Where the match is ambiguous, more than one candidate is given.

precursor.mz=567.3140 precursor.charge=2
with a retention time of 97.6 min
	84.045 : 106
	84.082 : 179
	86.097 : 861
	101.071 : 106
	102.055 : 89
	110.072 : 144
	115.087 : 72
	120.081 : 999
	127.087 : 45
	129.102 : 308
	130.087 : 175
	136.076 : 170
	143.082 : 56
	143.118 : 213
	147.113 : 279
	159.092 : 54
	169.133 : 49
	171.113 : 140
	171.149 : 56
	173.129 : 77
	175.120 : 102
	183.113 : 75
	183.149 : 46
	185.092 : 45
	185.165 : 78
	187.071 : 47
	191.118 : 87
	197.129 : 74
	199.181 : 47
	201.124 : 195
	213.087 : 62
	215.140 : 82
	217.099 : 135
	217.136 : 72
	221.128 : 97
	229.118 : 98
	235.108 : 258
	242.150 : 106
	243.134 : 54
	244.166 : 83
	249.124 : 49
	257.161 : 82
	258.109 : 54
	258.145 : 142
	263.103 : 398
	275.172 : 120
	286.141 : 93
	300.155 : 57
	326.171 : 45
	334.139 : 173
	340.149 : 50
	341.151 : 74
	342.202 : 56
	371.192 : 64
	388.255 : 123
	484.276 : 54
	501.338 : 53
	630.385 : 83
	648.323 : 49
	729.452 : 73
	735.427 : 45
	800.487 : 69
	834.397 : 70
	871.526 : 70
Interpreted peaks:
84.05: imm(E-H2O)
84.08: imm(K-NH3)
86.10: imm(L/I)
101.07: imm(Q)
102.06: imm(E)
115.09: AA-CO internal
120.08: imm(F)
129.10: y1-H2O
130.09: y1-NH3
143.08: AA internal
143.12: AV-CO internal
147.11: y1
171.11: AV internal
187.07: DA internal
201.12: VE-CO internal
215.14: EI-CO internal
229.12: VE internal
235.11: a2
242.15: IQ internal
243.13: EI internal
257.16: y2-H2O
258.11: DAA internal
258.15: y2-NH3
263.10: b2
275.17: y2
300.16: AVE internal
334.14: b3
342.20: VEI internal
371.19: AAVE internal
388.26: y3
484.28: EIIQ internal
501.34: y4
630.39: y5
729.45: y6
800.49: y7
871.53: y8
Sequences that fit:
1. FDAAVEIIQK: 99%
Modifications: none
Calculated mass: 1132.6128 Da
Cleavages seen: 8 of 9
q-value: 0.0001
Neutral mass: 1132.613 Da
Residues the ladder does not order: F1-D2

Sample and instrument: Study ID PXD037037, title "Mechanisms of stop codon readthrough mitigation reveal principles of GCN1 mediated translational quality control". Organisms in this study: Caenorhabditis elegans and Homo sapiens. The proteins were cleaved with trypsin. Fragmentation by HCD; spectra measured on Q Exactive HF.